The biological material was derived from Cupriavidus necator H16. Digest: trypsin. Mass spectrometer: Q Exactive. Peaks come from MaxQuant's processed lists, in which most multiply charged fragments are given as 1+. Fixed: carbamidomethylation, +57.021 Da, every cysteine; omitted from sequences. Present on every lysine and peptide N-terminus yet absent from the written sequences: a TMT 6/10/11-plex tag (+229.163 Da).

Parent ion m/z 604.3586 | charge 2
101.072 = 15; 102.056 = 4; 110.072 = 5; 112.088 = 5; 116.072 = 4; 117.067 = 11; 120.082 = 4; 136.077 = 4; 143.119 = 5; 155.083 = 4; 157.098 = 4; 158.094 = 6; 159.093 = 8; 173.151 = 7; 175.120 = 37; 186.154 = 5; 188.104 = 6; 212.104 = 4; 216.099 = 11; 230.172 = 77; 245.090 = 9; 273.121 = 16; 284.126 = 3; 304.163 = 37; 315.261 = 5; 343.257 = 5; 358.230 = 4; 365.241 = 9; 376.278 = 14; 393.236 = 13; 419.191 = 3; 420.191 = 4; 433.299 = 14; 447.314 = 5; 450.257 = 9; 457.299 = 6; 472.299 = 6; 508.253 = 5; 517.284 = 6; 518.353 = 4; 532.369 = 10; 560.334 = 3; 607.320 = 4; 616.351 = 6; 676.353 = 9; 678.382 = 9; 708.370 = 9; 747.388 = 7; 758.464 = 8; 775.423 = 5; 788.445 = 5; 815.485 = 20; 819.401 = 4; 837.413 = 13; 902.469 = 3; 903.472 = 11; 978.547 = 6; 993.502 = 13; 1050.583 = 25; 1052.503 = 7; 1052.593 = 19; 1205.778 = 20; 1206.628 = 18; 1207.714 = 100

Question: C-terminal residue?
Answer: K, lysine.

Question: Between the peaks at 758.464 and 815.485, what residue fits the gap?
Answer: That is a gap of 57.021, so it matches glycine (G) (residue mass 57.021).

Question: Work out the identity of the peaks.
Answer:
| m/z | ion |
|---|---|
| 376.278 | y1 +K |
| 433.299 | y2 +G |
| 532.369 | y3 +V |
| 758.464 | y5 +PQ(+0.98) |
| 815.485 | y6 +G |
| 393.236 | b1 +Y |
| 450.257 | b2 +G |
| 676.353 | b4 +PQ(+0.98) |
| 775.423 | b5 +V |
| 365.241 | a1 |
| 1207.714 | prec |
| 136.077 | immonium Y |
| 230.172 | tag ion |

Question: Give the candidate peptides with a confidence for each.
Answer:
- YGPQ(+0.98)VGK (prob. 98%)

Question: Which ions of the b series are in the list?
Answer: b1, b2, b4 and b5.

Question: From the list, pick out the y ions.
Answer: y1, y2, y3, y5 and y6.

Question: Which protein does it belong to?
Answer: DUF2059 domain-containing protein (H16_A0790, Q0KDI4), residues 166 to 172.